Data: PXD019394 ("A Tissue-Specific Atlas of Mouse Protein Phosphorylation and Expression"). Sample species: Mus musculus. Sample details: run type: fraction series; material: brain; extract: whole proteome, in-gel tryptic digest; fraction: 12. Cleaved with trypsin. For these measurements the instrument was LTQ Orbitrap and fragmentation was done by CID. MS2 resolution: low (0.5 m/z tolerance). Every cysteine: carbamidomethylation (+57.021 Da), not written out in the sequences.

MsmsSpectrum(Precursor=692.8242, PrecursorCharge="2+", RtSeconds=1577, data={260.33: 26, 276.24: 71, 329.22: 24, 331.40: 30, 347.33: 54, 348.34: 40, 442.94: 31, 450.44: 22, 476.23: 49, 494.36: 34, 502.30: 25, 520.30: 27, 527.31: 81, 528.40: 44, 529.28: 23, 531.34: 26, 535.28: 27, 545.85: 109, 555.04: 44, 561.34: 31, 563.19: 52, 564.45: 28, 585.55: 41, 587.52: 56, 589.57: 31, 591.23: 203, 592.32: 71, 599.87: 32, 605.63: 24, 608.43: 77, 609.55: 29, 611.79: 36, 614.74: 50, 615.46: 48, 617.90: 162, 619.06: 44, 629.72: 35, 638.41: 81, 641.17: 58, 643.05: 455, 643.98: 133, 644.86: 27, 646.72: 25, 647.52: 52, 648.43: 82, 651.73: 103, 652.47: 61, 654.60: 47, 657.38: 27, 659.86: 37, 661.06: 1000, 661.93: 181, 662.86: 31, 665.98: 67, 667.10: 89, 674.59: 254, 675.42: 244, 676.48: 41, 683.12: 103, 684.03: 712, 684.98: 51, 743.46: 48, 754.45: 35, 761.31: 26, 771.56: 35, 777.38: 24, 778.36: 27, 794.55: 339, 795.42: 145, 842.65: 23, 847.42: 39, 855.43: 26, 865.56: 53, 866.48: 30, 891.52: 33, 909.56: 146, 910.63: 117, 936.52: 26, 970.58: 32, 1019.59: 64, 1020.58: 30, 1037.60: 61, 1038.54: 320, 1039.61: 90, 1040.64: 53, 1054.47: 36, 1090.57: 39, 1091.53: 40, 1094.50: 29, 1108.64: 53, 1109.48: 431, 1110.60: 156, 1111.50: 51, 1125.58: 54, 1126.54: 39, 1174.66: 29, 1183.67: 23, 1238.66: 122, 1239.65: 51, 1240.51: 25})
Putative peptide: M(ox)KAEDGENYAIK
ID confidence: 99%
Modifications: oxidation on M1
Theoretical neutral mass: 1383.6340 Da
Matched intensity: 39%
Bonds covered: 10 of 11
From protein: Tubulin-specific chaperone A (Tbca, P48428)
Explained peaks: 260.33 [y2], 276.24 [b2], 329.22 [b3-H2O], 331.40 [y3], 347.33 [b3], 476.23 [b4], 494.36 [y4], 591.23 [b5], 592.32 [b5 13C], 608.43 [y5], 609.55 [y5 13C], 648.43 [b6], 684.03 [p-H2O^2], 777.38 [b7], 794.55 [y7], 795.42 [y7 13C], 909.56 [y8], 1038.54 [y9], 1039.61 [y9 13C], 1054.47 [b9], 1109.48 [y10], 1110.60 [y10 13C], 1125.58 [b10], 1126.54 [b10 13C], 1238.66 [b11], 1239.65 [b11 13C]